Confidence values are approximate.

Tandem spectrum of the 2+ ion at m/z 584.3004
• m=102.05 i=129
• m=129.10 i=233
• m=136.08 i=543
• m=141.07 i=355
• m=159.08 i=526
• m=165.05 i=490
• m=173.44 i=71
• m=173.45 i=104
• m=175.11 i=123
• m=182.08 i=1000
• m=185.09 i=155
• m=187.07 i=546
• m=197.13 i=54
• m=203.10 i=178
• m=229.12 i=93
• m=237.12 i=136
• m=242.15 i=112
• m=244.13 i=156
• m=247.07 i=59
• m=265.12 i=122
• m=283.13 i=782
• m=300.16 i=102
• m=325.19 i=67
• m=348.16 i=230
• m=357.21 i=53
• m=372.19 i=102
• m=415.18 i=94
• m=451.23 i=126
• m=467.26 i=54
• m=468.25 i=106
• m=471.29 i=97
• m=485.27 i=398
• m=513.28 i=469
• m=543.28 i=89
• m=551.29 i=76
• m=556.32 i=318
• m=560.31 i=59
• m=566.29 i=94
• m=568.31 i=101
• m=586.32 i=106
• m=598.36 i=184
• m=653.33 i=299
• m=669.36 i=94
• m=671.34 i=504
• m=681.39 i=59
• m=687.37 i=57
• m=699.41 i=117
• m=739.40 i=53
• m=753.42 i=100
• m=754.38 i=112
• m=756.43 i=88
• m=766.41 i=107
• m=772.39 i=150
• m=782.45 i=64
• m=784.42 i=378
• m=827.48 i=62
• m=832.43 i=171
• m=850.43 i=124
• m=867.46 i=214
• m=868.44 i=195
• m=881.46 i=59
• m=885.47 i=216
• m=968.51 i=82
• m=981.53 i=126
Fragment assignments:
y1 182.08
y2 283.13
y6 753.42
y7 868.44
y8 981.53
b2 187.07
b3 300.16
b4 415.18
b5 543.28
b6 671.34
b7 784.42
b8 885.47
y2-H2O 265.12
y7-H2O 850.43
b6-H2O 653.33
b7-H2O 766.41
b8-H2O 867.46
b9-H2O 968.51
a2 159.08
TT-CO internal 175.11
TT-H2O internal 185.09
TT internal 203.10
LD internal 229.12
QL internal 242.15
DK internal 244.13
LDK internal 357.21
DKQ internal 372.19
KQLT internal 471.29
LDKQ internal 485.27
immonium E 102.05
immonium Y 136.08
Putative IDs:
1) GELDKQLTTY | high
Modified residues: none
Formula: C51H82N12O19
Calculated monoisotopic mass: 1166.5819 Da
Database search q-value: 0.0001
Organism: Homo sapiens
Neutral mass: 1166.586 Da
Residues whose order the peaks leave open: G1-E2

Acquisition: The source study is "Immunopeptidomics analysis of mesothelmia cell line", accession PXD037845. Biological source: Homo sapiens. Keep in mind that nobody digested this sample with a protease before measuring it. The instrument in this experiment was Orbitrap Fusion.